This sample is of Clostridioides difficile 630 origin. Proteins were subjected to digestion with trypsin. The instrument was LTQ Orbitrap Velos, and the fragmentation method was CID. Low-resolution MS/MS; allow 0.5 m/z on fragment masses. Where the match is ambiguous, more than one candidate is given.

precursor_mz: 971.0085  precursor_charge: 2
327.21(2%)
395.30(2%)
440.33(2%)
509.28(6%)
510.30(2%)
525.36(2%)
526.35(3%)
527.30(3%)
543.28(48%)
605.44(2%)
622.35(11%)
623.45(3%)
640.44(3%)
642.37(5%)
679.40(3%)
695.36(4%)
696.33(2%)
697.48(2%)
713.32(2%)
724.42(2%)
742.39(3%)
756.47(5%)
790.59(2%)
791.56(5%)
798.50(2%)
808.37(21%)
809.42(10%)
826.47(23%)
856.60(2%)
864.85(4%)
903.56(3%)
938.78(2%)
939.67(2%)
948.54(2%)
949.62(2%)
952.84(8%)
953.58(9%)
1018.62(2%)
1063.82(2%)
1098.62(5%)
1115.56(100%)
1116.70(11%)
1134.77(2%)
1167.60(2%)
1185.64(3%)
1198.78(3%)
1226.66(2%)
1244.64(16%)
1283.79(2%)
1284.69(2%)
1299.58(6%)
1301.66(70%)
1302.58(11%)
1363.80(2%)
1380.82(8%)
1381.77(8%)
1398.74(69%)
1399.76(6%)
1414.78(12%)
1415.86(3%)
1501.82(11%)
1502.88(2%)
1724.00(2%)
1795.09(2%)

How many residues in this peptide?
It contains 18 residues.

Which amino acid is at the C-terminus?
Lysine, K.

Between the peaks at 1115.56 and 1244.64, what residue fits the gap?
gap=129.08; residue=glutamate (E); residue mass=129.04

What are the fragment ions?
327.21 [b3], 440.33 [b4], 509.28 [b5-H2O], 526.35 [y5-NH3], 527.30 [b5], 543.28 [y5], 622.35 [b6-H2O], 640.44 [b6], 642.37 [y6], 679.40 [b7-H2O], 742.39 [y14-H2O²⁺], 756.47 [y7], 798.50 [a8], 808.37 [b8-H2O or y15²⁺], 826.47 [b8], 864.85 [y16²⁺], 903.56 [y8], 1098.62 [y10-NH3], 1115.56 [y10], 1116.70 [y10 isotope], 1167.60 [b11-H2O], 1185.64 [b11], 1226.66 [y11-H2O], 1244.64 [y11], 1284.69 [y12-NH3], 1299.58 [b12], 1301.66 [y12], 1302.58 [y12 isotope], 1380.82 [b13-H2O], 1398.74 [b13], 1399.76 [b13 isotope], 1414.78 [y13], 1415.86 [y13 isotope], 1501.82 [y14], 1502.88 [y14 isotope]

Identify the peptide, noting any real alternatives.
VINLSIGEPDFNVPNNAK (prob. 99%)

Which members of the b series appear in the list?
b3, b4, b5, b6, b8, b11, b12 and b13.